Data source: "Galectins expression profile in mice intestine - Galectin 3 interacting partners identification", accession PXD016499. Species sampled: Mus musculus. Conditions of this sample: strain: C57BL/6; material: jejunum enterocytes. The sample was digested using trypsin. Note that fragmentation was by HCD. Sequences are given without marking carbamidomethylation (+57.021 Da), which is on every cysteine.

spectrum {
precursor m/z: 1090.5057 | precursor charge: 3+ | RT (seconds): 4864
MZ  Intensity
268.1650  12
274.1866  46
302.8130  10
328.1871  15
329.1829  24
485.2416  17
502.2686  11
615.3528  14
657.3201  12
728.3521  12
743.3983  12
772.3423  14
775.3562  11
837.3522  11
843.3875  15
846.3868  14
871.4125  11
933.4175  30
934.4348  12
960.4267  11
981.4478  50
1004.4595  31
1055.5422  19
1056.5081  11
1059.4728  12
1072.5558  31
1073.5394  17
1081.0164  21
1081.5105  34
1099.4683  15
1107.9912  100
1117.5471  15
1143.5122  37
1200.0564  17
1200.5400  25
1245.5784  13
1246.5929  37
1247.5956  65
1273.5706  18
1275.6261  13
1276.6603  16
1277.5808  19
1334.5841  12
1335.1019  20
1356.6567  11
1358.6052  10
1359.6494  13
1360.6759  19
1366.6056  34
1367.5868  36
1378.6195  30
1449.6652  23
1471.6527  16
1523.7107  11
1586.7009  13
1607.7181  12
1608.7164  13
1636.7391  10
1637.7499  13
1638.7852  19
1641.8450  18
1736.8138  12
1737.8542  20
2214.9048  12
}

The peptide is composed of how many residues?
Residues: 29.

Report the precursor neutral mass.
That works out to 3268.495 Da: (m/z − 1.00728) × 3.

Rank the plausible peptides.
LVDPLGEM(ox)LAPSWEEHATCLASAEEQDVR - 99%

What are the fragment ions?
268.1650 (internal PLG); 274.1866 (y2); 328.1871 (b3); 775.3562 (y6); 846.3868 (y7); 871.4125 (b8); 933.4175 (y8); 981.4478 (y26^3); 1004.4595 (y9); 1055.5422 (b10); 1059.4728 (y18^2); 1099.4683 (y19-NH3^2); 1107.9912 (y19^2); 1117.5471 (y10); 1143.5122 (y20^2); 1200.0564 (y21^2); 1273.5706 (y22^2); 1277.5808 (y11); 1366.6056 (y24^2); 1378.6195 (y12); 1449.6652 (y13); 1471.6527 (y26^2); 1586.7009 (y14)